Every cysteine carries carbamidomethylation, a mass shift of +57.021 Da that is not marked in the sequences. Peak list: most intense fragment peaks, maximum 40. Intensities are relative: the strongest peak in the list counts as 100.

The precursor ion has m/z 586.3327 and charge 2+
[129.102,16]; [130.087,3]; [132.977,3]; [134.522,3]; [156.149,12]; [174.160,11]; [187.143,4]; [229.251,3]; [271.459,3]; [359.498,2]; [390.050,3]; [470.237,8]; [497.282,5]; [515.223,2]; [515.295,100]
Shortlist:
1. KTWAAVPKDR, 60%
2. anything else, 40%
Neutral mass: 1170.651 Da
Annotated peaks: 515.295 y4 | 470.237 b4-NH3 | 497.282 y4-H2O

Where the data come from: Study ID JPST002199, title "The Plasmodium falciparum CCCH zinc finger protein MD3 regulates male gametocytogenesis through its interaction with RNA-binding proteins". The study asks how the CCCH zinc finger protein MD3 controls male gametocyte development in Plasmodium falciparum. Proximity labelling (BioID) of MD3 in gametocytes, followed by mass spectrometry of the biotinylated proteins, was used to map its interaction network. BioID proximity labelling in gametocytes, streptavidin enrichment of biotinylated proteins, then LC-MS/MS proteomics. Sample details: organism: Plasmodium falciparum. The proteins were cleaved with trypsin. For these spectra the fragmentation method was HCD.